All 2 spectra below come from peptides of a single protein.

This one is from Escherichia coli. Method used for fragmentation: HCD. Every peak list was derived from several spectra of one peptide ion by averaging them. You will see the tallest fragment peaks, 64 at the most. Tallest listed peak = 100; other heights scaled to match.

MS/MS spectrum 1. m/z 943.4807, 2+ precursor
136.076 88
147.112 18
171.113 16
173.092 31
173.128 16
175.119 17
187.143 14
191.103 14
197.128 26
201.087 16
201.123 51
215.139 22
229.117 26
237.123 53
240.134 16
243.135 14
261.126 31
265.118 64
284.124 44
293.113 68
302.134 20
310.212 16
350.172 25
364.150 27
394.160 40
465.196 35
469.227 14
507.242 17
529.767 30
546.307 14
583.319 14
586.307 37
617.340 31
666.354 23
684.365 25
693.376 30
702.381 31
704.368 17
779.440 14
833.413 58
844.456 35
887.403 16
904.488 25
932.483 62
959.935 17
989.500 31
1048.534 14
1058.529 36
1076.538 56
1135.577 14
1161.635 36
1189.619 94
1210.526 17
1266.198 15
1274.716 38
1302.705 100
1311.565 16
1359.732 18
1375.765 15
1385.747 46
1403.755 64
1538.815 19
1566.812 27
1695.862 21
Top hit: FRELASEVGSLLTYEAT
Assignment confidence: confident, 99%
Other candidates: none
Fragment annotation: 136.076 is imm Y, 173.092 is y2-H2O, 173.128 is int SL-CO, 187.143 is int LT-CO, 191.103 is y2, 197.128 is int LT-H2O, 201.087 is int EA, 201.123 is int SL, 215.139 is int LT, 229.117 is int EV, 237.123 is int TY-CO, 243.135 is int EL, 265.118 is int TY, 293.113 is int YE, 302.134 is y3-H2O, 364.150 is int YEA, 394.160 is int TYE, 465.196 is y4-H2O, 507.242 is int LTYE, 529.767 is b10-H2O(2+), 546.307 is b4, 586.307 is b11-H2O(2+), 617.340 is b5, 693.376 is b13-H2O(2+), 702.381 is b13(2+), 704.368 is b6, 833.413 is b7, 904.488 is a8, 932.483 is b8, 989.500 is b9, 1048.534 is a10, 1058.529 is b10-H2O, 1076.538 is b10, 1161.635 is a11, 1189.619 is b11, 1274.716 is a12, 1302.705 is b12, 1375.765 is a13, 1385.747 is b13-H2O, 1403.755 is b13, 1538.815 is a14, 1566.812 is b14, 1695.862 is b15

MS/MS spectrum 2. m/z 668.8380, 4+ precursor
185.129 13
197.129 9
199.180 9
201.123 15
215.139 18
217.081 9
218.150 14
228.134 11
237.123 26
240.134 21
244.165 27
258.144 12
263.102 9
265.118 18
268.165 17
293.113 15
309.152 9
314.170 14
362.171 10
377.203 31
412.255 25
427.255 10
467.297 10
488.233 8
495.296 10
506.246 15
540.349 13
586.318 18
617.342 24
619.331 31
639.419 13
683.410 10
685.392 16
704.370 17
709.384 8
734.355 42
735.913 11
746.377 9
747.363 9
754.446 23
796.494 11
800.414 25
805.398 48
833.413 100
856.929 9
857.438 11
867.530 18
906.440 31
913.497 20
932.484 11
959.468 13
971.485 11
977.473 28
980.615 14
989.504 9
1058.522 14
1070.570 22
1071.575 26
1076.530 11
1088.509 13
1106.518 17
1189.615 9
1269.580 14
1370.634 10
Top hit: FRELASEVGSLLTYEATADLETEK
Assignment confidence: confident, 99%
Other candidates: none
Fragment annotation: 185.129 is int LA, 197.129 is int LT-H2O, 201.123 is int SL, 215.139 is int LT, 217.081 is int SE, 237.123 is int TY-CO, 258.144 is y2-H2O, 265.118 is int TY, 293.113 is int YE, 314.170 is int ELA, 377.203 is y3, 488.233 is y4-H2O, 506.246 is y4, 617.342 is b5, 619.331 is y5, 704.370 is b6, 734.355 is y6, 805.398 is y7, 833.413 is b7, 906.440 is y8, 932.484 is b8, 959.468 is y9-H2O, 971.485 is b9-H2O, 977.473 is y9, 989.504 is b9, 1058.522 is b10-H2O, 1076.530 is b10, 1088.509 is y10-H2O, 1106.518 is y10, 1189.615 is b11, 1269.580 is y11, 1370.634 is y12

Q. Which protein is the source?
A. Uracil phosphoribosyltransferase (upp, P0A8F0).

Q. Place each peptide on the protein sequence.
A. FRELASEVGSLLTYEAT (28-44), FRELASEVGSLLTYEATADLETEK (28-51).

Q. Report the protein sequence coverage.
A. covered=24; length=208 residues; coverage=12%